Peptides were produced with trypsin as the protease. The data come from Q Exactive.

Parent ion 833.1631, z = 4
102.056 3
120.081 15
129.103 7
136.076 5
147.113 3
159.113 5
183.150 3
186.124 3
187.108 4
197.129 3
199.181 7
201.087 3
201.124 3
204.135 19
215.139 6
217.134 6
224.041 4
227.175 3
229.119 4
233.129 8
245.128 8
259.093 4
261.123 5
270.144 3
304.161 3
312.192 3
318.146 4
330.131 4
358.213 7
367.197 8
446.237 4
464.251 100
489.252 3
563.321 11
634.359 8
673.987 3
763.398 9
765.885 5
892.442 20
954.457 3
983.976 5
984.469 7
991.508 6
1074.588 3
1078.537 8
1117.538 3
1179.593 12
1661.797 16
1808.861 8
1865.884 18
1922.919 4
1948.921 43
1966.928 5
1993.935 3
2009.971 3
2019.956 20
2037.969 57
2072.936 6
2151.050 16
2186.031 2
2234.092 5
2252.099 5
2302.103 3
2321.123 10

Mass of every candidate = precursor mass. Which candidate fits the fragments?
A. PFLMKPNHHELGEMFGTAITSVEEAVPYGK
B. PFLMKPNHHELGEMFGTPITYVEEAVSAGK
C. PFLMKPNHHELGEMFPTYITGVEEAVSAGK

PFLMKPNHHELGEMFGTAITSVEEAVPYGK, labeled A.

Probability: 0.99
Peak labels: 102.056 immonium E, 120.081 immonium F, 129.103 y1-H2O, 136.076 immonium Y, 147.113 y1, 186.124 y2-H2O, 187.108 y2-NH3, 197.129 internal VP, 201.087 internal EA, 201.124 internal VE-CO, 204.135 y2, 215.139 internal IT, 217.134 a2, 229.119 internal VE, 233.129 internal PY-CO, 245.128 b2, 259.093 internal EE, 261.123 internal PY, 318.146 internal PYG, 330.131 internal EEA, 358.213 b3, 367.197 y3, 446.237 y4-H2O, 464.251 y4, 489.252 b4, 563.321 y5, 634.359 y6, 763.398 y7, 765.885 b13++, 892.442 y8, 983.976 b17++, 984.469 y19-H2O++, 991.508 y9, 1078.537 y10, 1117.538 b20-H2O++, 1179.593 y11, 1661.797 b14, 1808.861 b15, 1865.884 b16, 1948.921 b17-H2O, 1966.928 b17, 2009.971 a18, 2019.956 b18-H2O, 2037.969 b18, 2151.050 b19, 2234.092 b20-H2O, 2252.099 b20, 2321.123 b21-H2O